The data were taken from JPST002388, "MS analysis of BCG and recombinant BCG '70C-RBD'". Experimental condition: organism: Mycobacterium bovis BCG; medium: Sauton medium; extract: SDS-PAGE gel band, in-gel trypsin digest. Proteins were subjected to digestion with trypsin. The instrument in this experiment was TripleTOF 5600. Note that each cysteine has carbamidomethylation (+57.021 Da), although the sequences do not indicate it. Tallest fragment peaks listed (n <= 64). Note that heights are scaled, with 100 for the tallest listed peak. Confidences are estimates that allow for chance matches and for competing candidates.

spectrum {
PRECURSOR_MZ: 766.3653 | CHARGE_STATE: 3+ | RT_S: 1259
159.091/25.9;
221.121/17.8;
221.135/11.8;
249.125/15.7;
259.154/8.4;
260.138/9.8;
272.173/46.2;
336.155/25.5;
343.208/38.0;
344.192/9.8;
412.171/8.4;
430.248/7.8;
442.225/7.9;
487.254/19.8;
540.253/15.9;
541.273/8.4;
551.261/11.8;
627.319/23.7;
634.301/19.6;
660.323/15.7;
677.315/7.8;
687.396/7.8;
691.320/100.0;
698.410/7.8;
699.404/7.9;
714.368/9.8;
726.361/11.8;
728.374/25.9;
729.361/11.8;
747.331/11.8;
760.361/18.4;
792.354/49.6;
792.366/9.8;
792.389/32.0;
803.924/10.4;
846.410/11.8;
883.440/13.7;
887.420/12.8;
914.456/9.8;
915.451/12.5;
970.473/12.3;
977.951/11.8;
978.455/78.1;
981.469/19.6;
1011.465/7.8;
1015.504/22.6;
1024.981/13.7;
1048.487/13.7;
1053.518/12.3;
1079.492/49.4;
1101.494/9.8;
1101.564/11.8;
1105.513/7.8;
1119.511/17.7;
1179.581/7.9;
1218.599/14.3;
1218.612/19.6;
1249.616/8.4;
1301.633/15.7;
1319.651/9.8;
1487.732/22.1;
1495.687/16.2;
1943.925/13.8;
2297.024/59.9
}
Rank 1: TFSPGEQVTTAVTWTGM(ox)GSAPR
Estimated confidence: firm
Mods: oxidation on M17 | Theoretical neutral mass: 2296.0794 Da | Matched intensity: 56% | Neutral mass: 2296.074 Da
Annotation:
- immonium W, 159.09
- b2, 249.13
- y2, 272.17
- b3, 336.16
- y3, 343.21
- y4, 430.25
- y5, 487.25
- y10(2+), 540.25
- y7-CH4SO, 627.32
- y6, 634.30
- y7, 691.32
- y14(2+), 726.36
- b7, 747.33
- p-H2O(3+), 760.36
- y8, 792.37
- b8, 846.41
- y9, 978.46
- y19(2+), 981.47
- y20(2+), 1024.98
- b10, 1048.49
- y10, 1079.49
- b11, 1119.51
- b12, 1218.60
- y12, 1249.62
- b13-H2O, 1301.63
- b13, 1319.65
- b14-H2O, 1487.73
- y19-H2O, 1943.93